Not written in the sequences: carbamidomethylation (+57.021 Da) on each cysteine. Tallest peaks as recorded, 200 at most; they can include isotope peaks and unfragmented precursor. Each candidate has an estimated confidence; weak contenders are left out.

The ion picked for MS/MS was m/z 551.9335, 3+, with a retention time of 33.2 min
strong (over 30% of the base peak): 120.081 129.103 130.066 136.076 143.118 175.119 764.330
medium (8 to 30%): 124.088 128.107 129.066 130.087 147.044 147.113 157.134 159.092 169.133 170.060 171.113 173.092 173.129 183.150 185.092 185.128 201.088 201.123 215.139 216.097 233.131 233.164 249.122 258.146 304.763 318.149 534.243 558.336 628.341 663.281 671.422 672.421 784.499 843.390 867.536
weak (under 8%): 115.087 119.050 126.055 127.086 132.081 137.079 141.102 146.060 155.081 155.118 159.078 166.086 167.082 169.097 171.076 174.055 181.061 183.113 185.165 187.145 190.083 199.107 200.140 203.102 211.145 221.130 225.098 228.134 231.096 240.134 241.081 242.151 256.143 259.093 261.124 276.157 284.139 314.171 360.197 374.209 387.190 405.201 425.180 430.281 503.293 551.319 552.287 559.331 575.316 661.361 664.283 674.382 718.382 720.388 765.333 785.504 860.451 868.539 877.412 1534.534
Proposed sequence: IAEFTTNLTEEEEK
How sure: 0.99
PTMs: none
Elemental formula: C71H112N16O29
Calculated monoisotopic mass: 1652.7781 Da
Precursor mass error: +0.3 ppm
Explained intensity: 30%
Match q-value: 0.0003
Protein: Myosin-9 (MYH9, P35579)
Location: 1001-1014
Organism: Homo sapiens
Neutral mass: 1652.779 Da
Interpreted peaks:
- 147.11: y1
- 276.16: y2
- 405.20: y3
- 203.10: y3²⁺
- 534.24: y4
- 663.28: y5
- 764.33: y6
- 877.41: y7
- 185.13: b2
- 314.17: b3
- 129.10: y1-H2O
- 130.09: y1-NH3
- 258.15: y2-H2O
- 130.07: y2-NH3²⁺
- 387.19: y3-H2O
- 157.13: a2
- 120.08: imm(F)
- 664.28: y5 13C
- 765.33: y6 13C

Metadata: The biological source of the sample is Homo sapiens. Enzyme used for proteolysis: trypsin. The instrument was Q Exactive HF, and the fragmentation method was HCD.